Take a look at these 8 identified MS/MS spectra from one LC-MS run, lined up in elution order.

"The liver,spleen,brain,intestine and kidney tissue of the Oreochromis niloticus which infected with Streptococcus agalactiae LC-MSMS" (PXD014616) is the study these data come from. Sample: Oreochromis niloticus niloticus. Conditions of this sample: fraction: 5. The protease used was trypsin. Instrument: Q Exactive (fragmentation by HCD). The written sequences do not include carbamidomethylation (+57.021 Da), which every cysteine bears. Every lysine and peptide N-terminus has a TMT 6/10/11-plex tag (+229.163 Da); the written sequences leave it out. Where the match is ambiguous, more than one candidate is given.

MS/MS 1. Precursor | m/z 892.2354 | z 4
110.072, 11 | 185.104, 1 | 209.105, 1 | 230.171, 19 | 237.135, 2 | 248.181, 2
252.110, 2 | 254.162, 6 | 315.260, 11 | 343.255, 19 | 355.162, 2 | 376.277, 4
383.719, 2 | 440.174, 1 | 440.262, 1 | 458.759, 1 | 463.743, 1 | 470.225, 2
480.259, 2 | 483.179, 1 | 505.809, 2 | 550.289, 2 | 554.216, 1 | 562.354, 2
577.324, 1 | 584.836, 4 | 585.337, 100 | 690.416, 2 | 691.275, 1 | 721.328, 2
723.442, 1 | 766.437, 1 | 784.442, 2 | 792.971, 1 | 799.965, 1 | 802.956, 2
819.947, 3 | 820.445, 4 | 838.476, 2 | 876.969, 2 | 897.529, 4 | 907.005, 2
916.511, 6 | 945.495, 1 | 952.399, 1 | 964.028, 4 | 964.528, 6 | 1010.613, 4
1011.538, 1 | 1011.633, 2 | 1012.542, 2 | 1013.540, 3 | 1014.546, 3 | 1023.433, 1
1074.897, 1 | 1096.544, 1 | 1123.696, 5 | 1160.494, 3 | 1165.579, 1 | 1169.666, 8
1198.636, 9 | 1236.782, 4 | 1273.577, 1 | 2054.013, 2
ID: IPEQSIILLHACAHNPTGVDPRPEQWK selected as M+1 [99%]
Peaks accounted for:
110.072: imm. H
209.105: int HA
230.171: whole tag
252.110: int HN
254.162: int PR
315.260: a(1)
343.255: b(1)
355.162: int PEQ
376.277: y(1)
440.174: int HACA
458.759: y(5)²⁺
470.225: int PTGVD
480.259: int PRPE
483.179: int CAHN
562.354: y(2)
585.337: y(7)²⁺
690.416: y(3)
766.437: b(5)-H2O
784.442: b(5)
802.956: b(12)²⁺
819.947: y(12)²⁺
820.445: y(12)²⁺ isotope
838.476: b(13)²⁺
876.969: y(13)²⁺
897.529: b(6)
907.005: b(14)²⁺
916.511: y(5)
945.495: y(14)²⁺
964.028: b(15)²⁺
964.528: b(15)²⁺ isotope
1010.613: b(7)
1074.897: y(26)³⁺
1096.544: y(17)²⁺
1123.696: b(8)
1169.666: y(7)
1198.636: b(20)²⁺
1236.782: b(9)

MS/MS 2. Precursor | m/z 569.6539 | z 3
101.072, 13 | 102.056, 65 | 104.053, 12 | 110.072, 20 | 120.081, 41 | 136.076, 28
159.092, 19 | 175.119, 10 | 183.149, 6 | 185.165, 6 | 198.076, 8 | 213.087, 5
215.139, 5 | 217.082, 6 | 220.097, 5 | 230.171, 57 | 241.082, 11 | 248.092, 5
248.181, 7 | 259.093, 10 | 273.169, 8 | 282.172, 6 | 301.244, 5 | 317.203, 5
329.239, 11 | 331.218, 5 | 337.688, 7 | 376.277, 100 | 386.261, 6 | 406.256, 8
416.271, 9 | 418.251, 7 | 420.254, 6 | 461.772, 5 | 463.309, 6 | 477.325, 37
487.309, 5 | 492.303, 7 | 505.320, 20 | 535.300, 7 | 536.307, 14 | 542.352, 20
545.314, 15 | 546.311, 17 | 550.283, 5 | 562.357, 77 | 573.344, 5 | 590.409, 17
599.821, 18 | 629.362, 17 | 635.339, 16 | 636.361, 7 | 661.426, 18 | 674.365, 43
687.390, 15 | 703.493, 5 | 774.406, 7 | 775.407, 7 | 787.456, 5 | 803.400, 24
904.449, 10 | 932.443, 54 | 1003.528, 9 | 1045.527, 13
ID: SVEEEELVWK selected as M+1 [99%]
Peaks accounted for:
102.056: imm. E
159.092: imm. W
230.171: whole tag
273.169: y(2)-NH3²⁺
317.203: b(1)
331.218: y(3)²⁺
376.277: y(1)
416.271: b(2)
545.314: b(3)
562.357: y(2)
661.426: y(3)
775.407: a(5)
803.400: b(5)
904.449: a(6)
932.443: b(6)
1045.527: b(7)

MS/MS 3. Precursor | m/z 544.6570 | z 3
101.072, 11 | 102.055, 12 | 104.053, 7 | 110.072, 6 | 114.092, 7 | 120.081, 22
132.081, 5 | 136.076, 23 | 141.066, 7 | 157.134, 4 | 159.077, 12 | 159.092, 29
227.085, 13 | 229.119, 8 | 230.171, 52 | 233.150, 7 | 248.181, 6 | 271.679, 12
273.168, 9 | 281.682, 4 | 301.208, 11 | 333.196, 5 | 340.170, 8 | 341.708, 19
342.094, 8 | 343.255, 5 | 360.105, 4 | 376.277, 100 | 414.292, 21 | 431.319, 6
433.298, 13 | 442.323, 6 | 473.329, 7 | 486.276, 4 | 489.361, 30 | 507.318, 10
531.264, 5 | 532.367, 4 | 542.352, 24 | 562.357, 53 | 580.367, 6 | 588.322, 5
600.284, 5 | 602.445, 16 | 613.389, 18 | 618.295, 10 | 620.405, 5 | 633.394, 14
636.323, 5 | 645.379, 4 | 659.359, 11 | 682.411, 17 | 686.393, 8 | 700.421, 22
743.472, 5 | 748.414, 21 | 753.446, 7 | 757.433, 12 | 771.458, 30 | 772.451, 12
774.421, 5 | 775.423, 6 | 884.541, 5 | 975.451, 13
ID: ALQASALN(+0.98)AWK [99%]
Peaks accounted for:
101.072: imm. Q
141.066: int AS-H2O
159.077: int AS
159.092: imm. W
229.119: int LN(+0.98)
230.171: whole tag
273.168: y(2)-NH3²⁺
281.682: y(2)²⁺
301.208: b(1)
376.277: y(1)
414.292: b(2)
542.352: b(3)
562.357: y(2)
613.389: b(4)
633.394: y(3)
682.411: b(5)-H2O
700.421: b(5)
748.414: y(4)
753.446: b(6)-H2O
771.458: b(6)
884.541: b(7)

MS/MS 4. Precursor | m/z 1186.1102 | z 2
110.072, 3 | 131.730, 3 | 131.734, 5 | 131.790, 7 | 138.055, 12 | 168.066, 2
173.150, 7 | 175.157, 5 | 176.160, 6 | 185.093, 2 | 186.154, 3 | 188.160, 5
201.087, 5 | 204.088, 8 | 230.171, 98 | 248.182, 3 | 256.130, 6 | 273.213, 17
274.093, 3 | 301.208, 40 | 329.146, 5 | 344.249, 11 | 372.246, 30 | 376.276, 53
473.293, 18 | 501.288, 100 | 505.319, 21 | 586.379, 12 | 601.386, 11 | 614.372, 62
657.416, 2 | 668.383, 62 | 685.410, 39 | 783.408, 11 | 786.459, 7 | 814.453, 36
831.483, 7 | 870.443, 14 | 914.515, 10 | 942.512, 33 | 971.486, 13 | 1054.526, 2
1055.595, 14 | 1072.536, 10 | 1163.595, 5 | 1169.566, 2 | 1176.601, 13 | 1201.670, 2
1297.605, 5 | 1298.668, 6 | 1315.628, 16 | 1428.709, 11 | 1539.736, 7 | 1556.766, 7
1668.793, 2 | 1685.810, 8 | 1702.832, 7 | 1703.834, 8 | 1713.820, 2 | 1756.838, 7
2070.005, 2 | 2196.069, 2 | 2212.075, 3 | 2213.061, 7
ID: AAEIAEQLENTTSDYEK selected as M+1 [99%]
Peaks accounted for:
201.087: int AE
230.171: whole tag
273.213: a(1)
301.208: b(1)
329.146: int AEQ
344.249: a(2)
372.246: b(2)
376.276: y(1)
473.293: a(3)
501.288: b(3)
505.319: y(2)
586.379: a(4)
614.372: b(4)
657.416: a(5)
668.383: y(3)
685.410: b(5)
783.408: y(4)
786.459: a(6)
814.453: b(6)
870.443: y(5)
914.515: a(7)
942.512: b(7)
971.486: y(6)
1054.526: y(7)-H2O
1055.595: b(8)
1072.536: y(7)
1176.601: parent-H2O²⁺
1297.605: y(9)-H2O
1315.628: y(9)
1428.709: y(10)
1539.736: y(11)-NH3
1556.766: y(11)
1668.793: y(12)-NH3
1685.810: y(12)
1702.832: b(14)
1703.834: b(14) isotope
1756.838: y(13)
2070.005: y(16)

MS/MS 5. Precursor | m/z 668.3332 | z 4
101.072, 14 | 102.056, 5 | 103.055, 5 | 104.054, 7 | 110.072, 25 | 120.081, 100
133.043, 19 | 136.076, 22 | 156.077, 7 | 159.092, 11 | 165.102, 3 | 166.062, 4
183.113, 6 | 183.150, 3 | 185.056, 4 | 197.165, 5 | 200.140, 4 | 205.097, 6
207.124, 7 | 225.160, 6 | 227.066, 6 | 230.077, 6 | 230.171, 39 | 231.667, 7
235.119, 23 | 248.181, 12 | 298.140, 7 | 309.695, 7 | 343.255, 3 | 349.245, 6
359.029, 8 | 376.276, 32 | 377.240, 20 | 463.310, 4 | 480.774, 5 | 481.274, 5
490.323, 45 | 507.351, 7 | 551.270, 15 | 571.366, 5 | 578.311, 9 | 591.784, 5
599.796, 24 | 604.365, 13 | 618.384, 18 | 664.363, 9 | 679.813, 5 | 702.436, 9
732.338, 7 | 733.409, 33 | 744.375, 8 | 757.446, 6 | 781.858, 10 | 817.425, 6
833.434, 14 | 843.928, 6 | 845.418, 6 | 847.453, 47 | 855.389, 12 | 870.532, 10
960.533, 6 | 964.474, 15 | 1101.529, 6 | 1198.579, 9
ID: FIQDNIFGFCPHMNDNNK selected as M+1 [99%]
Peaks accounted for:
101.072: imm. Q
104.054: imm. M
110.072: imm. H
120.081: imm. F
133.043: imm. C(cam)
205.097: int FG
207.124: int PH-CO
230.077: int DN
230.171: whole tag
235.119: int PH
349.245: a(1)
376.276: y(1)
377.240: b(1)
490.323: b(2)
551.270: y(7)²⁺
599.796: y(8)²⁺
604.365: y(3)
618.384: b(3)
679.813: y(9)²⁺
733.409: b(4)
781.858: y(11)²⁺
833.434: y(5)
847.453: b(5)
855.389: y(12)²⁺
960.533: b(6)
964.474: y(6)
1101.529: y(7)
1198.579: y(8)

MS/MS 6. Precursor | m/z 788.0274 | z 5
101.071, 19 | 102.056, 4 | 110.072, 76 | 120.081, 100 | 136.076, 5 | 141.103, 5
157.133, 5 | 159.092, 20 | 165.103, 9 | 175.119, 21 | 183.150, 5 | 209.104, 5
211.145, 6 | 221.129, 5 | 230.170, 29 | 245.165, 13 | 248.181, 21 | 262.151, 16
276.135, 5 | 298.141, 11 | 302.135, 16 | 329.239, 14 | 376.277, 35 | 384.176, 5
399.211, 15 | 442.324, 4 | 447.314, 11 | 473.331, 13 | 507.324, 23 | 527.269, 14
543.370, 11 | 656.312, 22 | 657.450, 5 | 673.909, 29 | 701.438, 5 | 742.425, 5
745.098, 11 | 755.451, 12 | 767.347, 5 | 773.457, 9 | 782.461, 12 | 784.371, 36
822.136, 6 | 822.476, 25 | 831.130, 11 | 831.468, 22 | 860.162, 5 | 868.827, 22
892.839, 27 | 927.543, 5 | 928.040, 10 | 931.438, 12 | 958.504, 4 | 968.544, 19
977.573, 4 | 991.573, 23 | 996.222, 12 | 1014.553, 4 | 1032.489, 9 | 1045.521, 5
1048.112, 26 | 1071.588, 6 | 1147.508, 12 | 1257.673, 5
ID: VLTPDFSKPEAPLQIHAGMLALDTFQEQHSR selected as M+1 [99%]
Peaks accounted for:
101.071: imm. Q
102.056: imm. E
110.072: imm. H
120.081: imm. F
175.119: y(1)
183.150: int PL-CO
209.104: int HA
211.145: int PL
230.170: whole tag
262.151: y(2)
276.135: int FQ
298.141: int PEA
329.239: b(1)
384.176: y(6)-NH3²⁺
399.211: y(3)
442.324: b(2)
527.269: y(4)
543.370: b(3)
656.312: y(5)
673.909: b(8)²⁺
755.451: b(5)
767.347: y(6)-NH3
784.371: y(6)
822.476: b(11)²⁺
831.130: b(19)³⁺
831.468: b(19)³⁺ isotope
868.827: b(20)³⁺
927.543: b(13)²⁺
928.040: b(13)²⁺ isotope
931.438: y(7)
968.544: b(23)³⁺
991.573: b(14)²⁺
1032.489: y(8)
1048.112: b(15)²⁺
1147.508: y(9)

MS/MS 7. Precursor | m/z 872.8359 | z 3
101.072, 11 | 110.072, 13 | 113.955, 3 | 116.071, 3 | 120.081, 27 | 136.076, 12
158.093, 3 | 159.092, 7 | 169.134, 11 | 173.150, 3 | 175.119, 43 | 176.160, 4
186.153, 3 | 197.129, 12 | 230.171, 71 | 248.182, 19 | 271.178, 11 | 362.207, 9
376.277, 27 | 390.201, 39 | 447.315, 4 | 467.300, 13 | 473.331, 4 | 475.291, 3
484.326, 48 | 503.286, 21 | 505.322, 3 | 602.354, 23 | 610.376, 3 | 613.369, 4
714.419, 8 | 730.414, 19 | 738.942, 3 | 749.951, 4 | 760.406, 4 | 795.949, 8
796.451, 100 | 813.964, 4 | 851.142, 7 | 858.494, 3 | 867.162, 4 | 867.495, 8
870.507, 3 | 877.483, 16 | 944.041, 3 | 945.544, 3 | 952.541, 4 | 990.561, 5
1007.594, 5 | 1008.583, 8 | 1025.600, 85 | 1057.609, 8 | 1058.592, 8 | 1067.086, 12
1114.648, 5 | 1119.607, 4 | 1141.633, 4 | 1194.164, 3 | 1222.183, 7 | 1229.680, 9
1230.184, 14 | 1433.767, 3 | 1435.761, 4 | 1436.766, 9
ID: CIVQFLEKDPTLTEPVIR [99%]
Peptide ends: one end was not made by the enzyme
Peaks accounted for:
101.072: imm. Q
120.081: imm. F
158.093: y(1)-NH3
169.134: int PV-CO
175.119: y(1)
197.129: int PV
230.171: whole tag
271.178: y(2)-NH3
362.207: a(1)
390.201: b(1)
467.300: y(4)-NH3
475.291: a(2)
484.326: y(4)
503.286: b(2)
602.354: b(3)
613.369: y(5)
714.419: y(6)
730.414: b(4)
738.942: b(8)²⁺
796.451: b(9)²⁺
813.964: y(12)²⁺
867.162: parent-NH3³⁺
867.495: parent-NH3³⁺ isotope
870.507: y(13)²⁺
877.483: b(5)
944.041: y(14)²⁺
990.561: b(6)
1007.594: y(9)-H2O
1008.583: y(9)-NH3
1025.600: y(9)
1057.609: y(16)²⁺
1067.086: b(14)²⁺
1119.607: b(7)

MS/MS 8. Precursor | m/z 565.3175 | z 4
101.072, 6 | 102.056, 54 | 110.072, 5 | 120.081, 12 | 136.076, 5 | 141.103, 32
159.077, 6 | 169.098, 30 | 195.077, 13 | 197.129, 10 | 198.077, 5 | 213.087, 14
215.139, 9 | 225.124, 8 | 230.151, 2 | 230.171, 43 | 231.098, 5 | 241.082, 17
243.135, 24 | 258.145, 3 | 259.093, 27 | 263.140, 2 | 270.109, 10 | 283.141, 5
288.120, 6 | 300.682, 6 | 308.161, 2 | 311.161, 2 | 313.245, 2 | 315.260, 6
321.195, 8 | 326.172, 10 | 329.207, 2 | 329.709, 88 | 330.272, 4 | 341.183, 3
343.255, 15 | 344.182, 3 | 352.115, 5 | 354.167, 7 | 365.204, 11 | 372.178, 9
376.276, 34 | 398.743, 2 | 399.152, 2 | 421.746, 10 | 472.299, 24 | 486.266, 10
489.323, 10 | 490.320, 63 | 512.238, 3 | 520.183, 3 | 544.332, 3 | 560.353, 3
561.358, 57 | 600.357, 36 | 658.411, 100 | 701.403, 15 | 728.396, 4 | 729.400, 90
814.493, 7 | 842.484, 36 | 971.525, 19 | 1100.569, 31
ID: LEQEIEELETGVPANK selected as M+1 [99%]
Peaks accounted for:
101.072: imm. Q
102.056: imm. E
141.103: int PA-CO
159.077: int TG
169.098: int PA
197.129: int VP
213.087: int ET-H2O
215.139: int EI-CO
225.124: int EI-H2O
230.171: whole tag
231.098: int ET
241.082: int EE-H2O
243.135: int EI
258.145: int TGV
259.093: int EE
270.109: int ETG-H2O
283.141: int PAN
288.120: int ETG
315.260: a(1)
321.195: y(4)-NH3²⁺
326.172: int LET-H2O
329.709: y(4)²⁺
343.255: b(1)
344.182: int LET
354.167: int EIE-H2O
372.178: int EIE
376.276: y(1)
472.299: b(2)
490.320: y(2)
544.332: y(3)-NH3
561.358: y(3)
600.357: b(3)
658.411: y(4)
701.403: a(4)
729.400: b(4)
814.493: y(6)
842.484: b(5)
971.525: b(6)
1100.569: b(7)